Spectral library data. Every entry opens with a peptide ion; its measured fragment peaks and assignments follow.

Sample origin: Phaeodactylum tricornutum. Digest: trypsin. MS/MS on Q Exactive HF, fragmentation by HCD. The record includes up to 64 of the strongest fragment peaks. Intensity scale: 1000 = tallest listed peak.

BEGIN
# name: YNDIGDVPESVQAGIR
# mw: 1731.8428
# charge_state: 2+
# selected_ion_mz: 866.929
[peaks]
- 101.071: 39 Q immonium
- 102.055: 44 E immonium
- 110.722: 46
- 120.081: 189
- 129.102: 196
- 130.086: 65
- 136.075: 737 Y immonium
- 136.295: 41
- 141.102: 43
- 147.113: 86
- 151.696: 38
- 155.081: 47
- 171.114: 40 int(IG)
- 175.118: 285 y1
- 197.129: 65 int(VP)
- 199.109: 82 int(PE-28)
- 201.124: 89
- 209.759: 88
- 215.140: 61
- 227.103: 195 int(PE)
- 230.077: 57 int(ND)
- 233.093: 73
- 244.130: 68
- 249.158: 283
- 258.143: 46
- 261.085: 57 b2-17
- 277.154: 246
- 278.113: 192 b2
- 286.142: 56 int(DIG)
- 288.204: 65 y2
- 302.186: 71
- 314.135: 37 int(PES)
- 356.145: 58
- 369.174: 44 int(GDVP)
- 376.114: 50 b3-17
- 393.140: 534 b3
- 450.166: 39
- 461.204: 47
- 515.210: 48
- 523.437: 39
- 730.420: 86 y7
- 837.494: 49
- 846.422: 49
- 932.474: 161
- 956.516: 1000 y9
- 1003.513: 66
- 1055.573: 208 y10
- 1132.557: 147
- 1170.616: 64 y11
- 1227.640: 426 y12
- 1358.647: 214
END
Reliability: firm